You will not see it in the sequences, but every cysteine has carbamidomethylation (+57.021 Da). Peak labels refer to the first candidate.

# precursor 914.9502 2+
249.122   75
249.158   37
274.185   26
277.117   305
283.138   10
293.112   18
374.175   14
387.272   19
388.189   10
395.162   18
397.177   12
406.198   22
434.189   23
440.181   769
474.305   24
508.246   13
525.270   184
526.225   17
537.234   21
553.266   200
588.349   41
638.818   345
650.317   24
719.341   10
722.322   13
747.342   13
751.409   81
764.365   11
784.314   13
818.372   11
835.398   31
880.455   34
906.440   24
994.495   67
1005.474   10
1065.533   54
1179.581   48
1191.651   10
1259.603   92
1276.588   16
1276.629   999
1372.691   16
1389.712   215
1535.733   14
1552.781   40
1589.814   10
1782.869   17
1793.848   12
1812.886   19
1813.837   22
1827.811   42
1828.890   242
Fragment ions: 249.122 -> a2+, 274.185 -> y2+, 277.117 -> b2+, 283.138 -> internal PNA, 293.112 -> internal EY, 387.272 -> y3+, 388.189 -> internal EYL-H2O, 406.198 -> internal EYL, 440.181 -> b3+, 474.305 -> y4+, 525.270 -> a4+, 526.225 -> internal PNANE, 553.266 -> b4+, 588.349 -> y5+, 638.818 -> y11++, 650.317 -> b5+, 747.342 -> b6-NH3+, 751.409 -> y6+, 764.365 -> b6+, 818.372 -> b7-NH3+, 835.398 -> b7+, 880.455 -> y7+, 906.440 -> parent-NH3++, 994.495 -> y8+, 1065.533 -> y9+, 1179.581 -> y10+, 1259.603 -> y11-NH3+, 1276.629 -> y11+, 1372.691 -> y12-NH3+, 1389.712 -> y12+, 1535.733 -> y13-NH3+, 1552.781 -> y13+, 1828.890 -> parent+
Leading candidate: FEYLPNANEYNSIVR [firm, 99%]
Elemental formula: C83H121N21O26
Monoisotopic mass: 1827.8792 Da
Error: +3.7 ppm
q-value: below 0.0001
Organism: Caulobacter vibrioides
Observed mass: 1827.886 Da
Residues the ladder does not order: F1-E2, V14-R15

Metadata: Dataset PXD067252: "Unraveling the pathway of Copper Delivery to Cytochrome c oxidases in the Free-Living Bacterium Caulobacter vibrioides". Source organism: Caulobacter vibrioides NA1000. Sample details: strain: NA1000; material: whole cells. The digest was prepared with trypsin. Which instrument? timsTOF Pro.